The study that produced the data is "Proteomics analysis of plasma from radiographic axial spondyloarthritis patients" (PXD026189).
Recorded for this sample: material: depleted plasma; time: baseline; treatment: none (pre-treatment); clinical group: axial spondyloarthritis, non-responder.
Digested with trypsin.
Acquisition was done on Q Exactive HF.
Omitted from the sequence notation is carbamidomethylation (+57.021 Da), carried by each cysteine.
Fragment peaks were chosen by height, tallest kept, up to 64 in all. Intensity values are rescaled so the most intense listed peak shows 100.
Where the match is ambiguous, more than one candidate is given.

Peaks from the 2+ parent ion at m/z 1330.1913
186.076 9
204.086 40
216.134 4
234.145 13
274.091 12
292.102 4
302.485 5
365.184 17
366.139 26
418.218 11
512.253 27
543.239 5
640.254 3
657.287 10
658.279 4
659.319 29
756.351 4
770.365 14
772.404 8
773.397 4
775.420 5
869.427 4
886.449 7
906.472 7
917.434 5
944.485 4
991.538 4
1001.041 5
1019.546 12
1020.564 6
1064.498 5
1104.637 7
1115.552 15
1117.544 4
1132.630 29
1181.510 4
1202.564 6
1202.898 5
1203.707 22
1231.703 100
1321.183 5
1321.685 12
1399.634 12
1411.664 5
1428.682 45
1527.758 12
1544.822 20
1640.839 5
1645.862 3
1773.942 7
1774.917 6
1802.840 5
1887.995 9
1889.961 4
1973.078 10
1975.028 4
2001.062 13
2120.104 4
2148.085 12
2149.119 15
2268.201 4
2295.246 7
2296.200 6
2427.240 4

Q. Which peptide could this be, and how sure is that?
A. {"FNRPFLMIIVPTDTQNIFFMSK": "near certain, 99%"}

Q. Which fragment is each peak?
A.
mz,ion
234.145,y2
365.184,y3
512.253,y4
659.319,y5
772.404,y6
886.449,y7
1115.552,y9
1428.682,y12
1527.758,y13
1640.839,y14
418.218,b3
775.420,b6
906.472,b7
1019.546,b8
1132.630,b9
1231.703,b10
1544.822,b13
1645.862,b14
1773.942,b15
1887.995,b16
944.485,b16 2+
2001.062,b17
1001.041,b17 2+
216.134,y2-H2O
869.427,y7-NH3
1411.664,y12-NH3
1104.637,a9
1203.707,a10
1973.078,a17
1321.183,p-H2O 2+
1321.685,p-NH3 2+
543.239,int PTDTQ
657.287,int PTDTQN

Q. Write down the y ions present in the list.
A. y2, y3, y4, y5, y6, y7, y9, y12, y13 and y14.

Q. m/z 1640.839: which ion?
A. The peak at m/z 1640.839 belongs to y14, i.e. the last 14 residues (IVPTDTQNIFFMSK), charge 1+.

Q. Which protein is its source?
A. Alpha-1-antichymotrypsin (SERPINA3, P01011), residues 395 to 416.